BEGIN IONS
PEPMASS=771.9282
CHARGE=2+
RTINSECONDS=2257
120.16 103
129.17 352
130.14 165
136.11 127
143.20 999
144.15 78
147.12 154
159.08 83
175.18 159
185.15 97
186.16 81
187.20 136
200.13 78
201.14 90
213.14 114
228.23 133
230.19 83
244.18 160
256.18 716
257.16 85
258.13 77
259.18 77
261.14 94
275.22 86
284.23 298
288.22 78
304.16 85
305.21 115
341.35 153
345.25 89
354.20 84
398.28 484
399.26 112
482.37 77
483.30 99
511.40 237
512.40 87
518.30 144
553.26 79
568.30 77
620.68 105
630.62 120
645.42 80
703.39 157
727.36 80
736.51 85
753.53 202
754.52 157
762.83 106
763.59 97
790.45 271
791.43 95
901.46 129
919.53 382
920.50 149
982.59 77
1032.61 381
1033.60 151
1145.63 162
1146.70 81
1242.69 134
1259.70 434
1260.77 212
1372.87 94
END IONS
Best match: [Carbamidomethyl]-ILNLIESGKNEGAK (confidence 85%)
Mods: carbamidomethylation on the N-terminus
Formula: C66H115N19O23
Theoretical neutral mass: 1541.8413 Da
Share of listed intensity explained: 69%
Cleavages seen: 10 of 13
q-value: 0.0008
Protein's organism: Exaiptasia diaphana
Observed mass: 1541.842 Da
Order not fixed by the main ion series: G8-K9, N10-E11, G12-A13
Annotation:
143.20 → a1
256.18 → a2
398.28 → b3
1259.70 → y12
919.53 → y9
1032.61 → y10
129.17 → y1-H2O
284.23 → b2
790.45 → y8
511.40 → b4
1260.77 → y12 iso1
753.53 → b6
1145.63 → y11
703.39 → y7
147.12 → y1
1033.60 → y10 iso1
920.50 → y9 iso1
518.30 → y5
1242.69 → y12-NH3
901.46 → y9-H2O
630.62 → y12 2+
399.26 → b3 iso1
762.83 → precursor-H2O 2+
483.30 → a4
791.43 → y8 iso1
1372.87 → y13
201.14 → y2-NH3
512.40 → b4 iso1
275.22 → y3
736.51 → b6-NH3
1146.70 → y11 iso1
200.13 → y2-H2O

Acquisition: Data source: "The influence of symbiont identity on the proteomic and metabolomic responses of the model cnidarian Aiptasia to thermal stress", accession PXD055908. The sample is from Exaiptasia diaphana. The sample: material: host tissue fraction (symbionts removed). Digestion was done with trypsin. Precursors were fragmented using HCD; instrument: Orbitrap Fusion Lumos. Fragment m/z values are accurate only to about 0.5.